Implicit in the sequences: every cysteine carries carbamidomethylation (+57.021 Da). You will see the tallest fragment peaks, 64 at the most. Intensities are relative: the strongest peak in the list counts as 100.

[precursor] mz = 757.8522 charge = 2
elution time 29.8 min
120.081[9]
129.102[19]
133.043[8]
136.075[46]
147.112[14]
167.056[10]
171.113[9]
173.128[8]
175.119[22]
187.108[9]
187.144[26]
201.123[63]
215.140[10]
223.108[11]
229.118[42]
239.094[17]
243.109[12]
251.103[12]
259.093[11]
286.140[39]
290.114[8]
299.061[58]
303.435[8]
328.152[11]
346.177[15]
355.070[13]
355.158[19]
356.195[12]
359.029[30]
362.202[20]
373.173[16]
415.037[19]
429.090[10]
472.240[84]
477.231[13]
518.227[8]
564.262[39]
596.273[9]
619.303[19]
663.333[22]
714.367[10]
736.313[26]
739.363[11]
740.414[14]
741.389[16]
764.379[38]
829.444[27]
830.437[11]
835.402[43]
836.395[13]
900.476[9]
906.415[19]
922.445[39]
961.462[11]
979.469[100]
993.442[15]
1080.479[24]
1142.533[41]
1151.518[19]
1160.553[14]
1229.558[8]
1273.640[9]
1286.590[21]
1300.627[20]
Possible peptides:
1) YSIASSAVGDDQSSK, 0.99
Mods: none
Formula: C62H99N17O27
Mass error: +0.1 ppm
Termini: one end was not made by the enzyme
Order not fixed by the main ion series: Y1-S2, A7-V8, G9-D10, D11-S14
Peak assignments:
120.081[9] [none]
129.102[19] [y1-H2O]
133.043[8] [none]
136.075[46] [imm Y]
147.112[14] [y1]
167.056[10] [none]
171.113[9] [none]
173.128[8] [none]
175.119[22] [none]
187.108[9] [none]
187.144[26] [none]
201.123[63] [none]
215.140[10] [none]
223.108[11] [a2]
229.118[42] [none]
239.094[17] [none]
243.109[12] [none]
251.103[12] [b2]
259.093[11] [none]
286.140[39] [none]
290.114[8] [none]
299.061[58] [none]
303.435[8] [none]
328.152[11] [none]
346.177[15] [b3-H2O]
355.070[13] [none]
355.158[19] [none]
356.195[12] [none]
359.029[30] [none]
362.202[20] [none]
373.173[16] [none]
415.037[19] [none]
429.090[10] [none]
472.240[84] [none]
477.231[13] [none]
518.227[8] [none]
564.262[39] [y5]
596.273[9] [none]
619.303[19] [none]
663.333[22] [none]
714.367[10] [none]
736.313[26] [y7]
739.363[11] [none]
740.414[14] [none]
741.389[16] [none]
764.379[38] [none]
829.444[27] [none]
830.437[11] [none]
835.402[43] [none]
836.395[13] [none]
900.476[9] [none]
906.415[19] [y9]
922.445[39] [none]
961.462[11] [none]
979.469[100] [none]
993.442[15] [y10]
1080.479[24] [y11]
1142.533[41] [none]
1151.518[19] [y12]
1160.553[14] [none]
1229.558[8] [none]
1273.640[9] [none]
1286.590[21] [none]
1300.627[20] [none]

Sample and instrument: Proteolytic enzyme: trypsin. Precursors were fragmented using HCD.